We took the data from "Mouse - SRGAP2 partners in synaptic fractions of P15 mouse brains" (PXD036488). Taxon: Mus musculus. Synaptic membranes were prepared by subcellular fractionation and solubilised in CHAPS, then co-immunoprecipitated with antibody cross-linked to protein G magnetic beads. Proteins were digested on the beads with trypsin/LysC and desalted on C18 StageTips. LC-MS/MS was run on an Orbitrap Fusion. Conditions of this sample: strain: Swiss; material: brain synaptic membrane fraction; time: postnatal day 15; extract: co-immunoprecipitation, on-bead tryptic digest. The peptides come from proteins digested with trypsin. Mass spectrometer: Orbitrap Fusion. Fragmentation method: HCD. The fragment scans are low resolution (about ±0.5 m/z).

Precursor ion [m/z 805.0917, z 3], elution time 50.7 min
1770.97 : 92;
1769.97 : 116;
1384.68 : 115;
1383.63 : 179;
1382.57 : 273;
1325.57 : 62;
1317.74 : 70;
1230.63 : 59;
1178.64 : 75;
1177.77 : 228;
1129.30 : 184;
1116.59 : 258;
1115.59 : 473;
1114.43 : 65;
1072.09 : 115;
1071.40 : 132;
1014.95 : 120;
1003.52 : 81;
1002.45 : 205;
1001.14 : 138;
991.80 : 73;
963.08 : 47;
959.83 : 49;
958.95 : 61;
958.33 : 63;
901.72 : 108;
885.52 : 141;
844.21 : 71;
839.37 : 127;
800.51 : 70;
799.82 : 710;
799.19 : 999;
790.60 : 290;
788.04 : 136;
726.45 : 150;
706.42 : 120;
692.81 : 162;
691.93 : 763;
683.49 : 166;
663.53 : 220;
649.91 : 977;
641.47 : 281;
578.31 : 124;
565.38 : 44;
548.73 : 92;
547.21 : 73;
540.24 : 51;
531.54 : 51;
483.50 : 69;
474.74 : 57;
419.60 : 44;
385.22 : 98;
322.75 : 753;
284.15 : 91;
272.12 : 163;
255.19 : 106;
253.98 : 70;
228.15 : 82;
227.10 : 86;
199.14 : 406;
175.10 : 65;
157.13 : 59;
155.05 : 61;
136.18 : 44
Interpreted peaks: 175.10 = y1 +R | 272.12 = y2 +P | 385.22 = y3 +I | 726.45 = y6 +NNI | 839.37 = y7 +L | 1002.45 = y8 +Y | 1115.59 = y9 +I | 1230.63 = y10 +D | 1317.74 = y11 +S | 1769.97 = y15 | 885.52 = y15++ | 1129.30 = y19++ | 322.75 = b5++ | 548.73 = b9++ | 649.91 = b11++ +SD | 706.42 = b12++ +I | 788.04 = b13++ +Y | 844.21 = b14++ +L | 901.72 = b15++ +N | 958.33 = b16++ +N | 1014.95 = b17++ +I | 1071.40 = b18++ +I | 157.13 = y1-H2O | 253.98 = y2-H2O | 255.19 = y2-NH3 | 799.19 = precursor-H2O+++ | 136.18 = imm(Y) | 1003.52 = y8 13C | 1116.59 = y9 13C | 1770.97 = y15 13C
What it could be:
  RESRDHTTLSDIYLNNIIPR (prob. 99%)
Modified residues: none
Chemical formula: C103H169N33O34
Calculated mass: 2412.2510 Da
Error: +1.0 ppm
Order taken from the database: E2-D5, H6-L9